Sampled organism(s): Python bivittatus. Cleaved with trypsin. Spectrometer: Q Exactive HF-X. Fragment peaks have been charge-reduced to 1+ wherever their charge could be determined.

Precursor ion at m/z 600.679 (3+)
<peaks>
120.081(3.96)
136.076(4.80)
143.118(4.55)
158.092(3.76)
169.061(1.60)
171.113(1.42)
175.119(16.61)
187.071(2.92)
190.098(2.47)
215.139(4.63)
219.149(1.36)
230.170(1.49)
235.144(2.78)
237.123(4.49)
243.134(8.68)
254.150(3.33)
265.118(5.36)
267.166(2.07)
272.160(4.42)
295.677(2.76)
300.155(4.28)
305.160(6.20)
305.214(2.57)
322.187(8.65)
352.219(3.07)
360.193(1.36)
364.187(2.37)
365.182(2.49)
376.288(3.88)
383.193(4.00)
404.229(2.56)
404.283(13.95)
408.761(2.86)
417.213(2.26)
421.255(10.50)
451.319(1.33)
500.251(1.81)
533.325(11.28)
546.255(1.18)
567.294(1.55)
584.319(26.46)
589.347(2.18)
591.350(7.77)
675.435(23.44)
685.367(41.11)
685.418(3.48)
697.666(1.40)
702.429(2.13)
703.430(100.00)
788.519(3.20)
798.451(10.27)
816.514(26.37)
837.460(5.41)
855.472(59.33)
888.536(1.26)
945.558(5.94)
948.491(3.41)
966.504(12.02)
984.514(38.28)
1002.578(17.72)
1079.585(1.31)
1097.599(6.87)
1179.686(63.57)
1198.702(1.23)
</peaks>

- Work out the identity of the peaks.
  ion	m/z
imm F	120.081
imm Y	136.076
internal GL-CO	143.118
y1-NH3+	158.092
internal EG-H2O	169.061
internal GL	171.113
y1+	175.119
internal EG	187.071
internal LT	215.139
internal TY-CO	237.123
internal LE	243.134
internal GLT-H2O	254.150
internal TY	265.118
internal GLT	272.160
internal EGL	300.155
y2-NH3+	305.160
tag ion	305.214
y2+	322.187
internal TYV	364.187
a1+	376.288
y3-NH3+	404.229
b1+	404.283
y3+	421.255
b2+	533.325
y4-NH3+	567.294
y4+	584.319
a4+	675.435
y5+	685.367
b4-H2O+	685.418
b4+	703.430
a5+	788.519
y6+	798.451
b5+	816.514
y7-H2O+	837.460
y7+	855.472
b6+	945.558
y8-H2O+	966.504
y8+	984.514
b7+	1002.578
y9-H2O+	1079.585
y9+	1097.599
b9-H2O+	1198.702

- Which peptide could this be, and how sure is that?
  (tmtpro)-VEGLLEGLTYVFR, 99%

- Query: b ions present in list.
  b1, b2, b4, b5, b6 and b7.

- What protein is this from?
  Titin (TTN, A0A9F5I8Y1), residues 14259 to 14271.

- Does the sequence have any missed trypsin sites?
  No.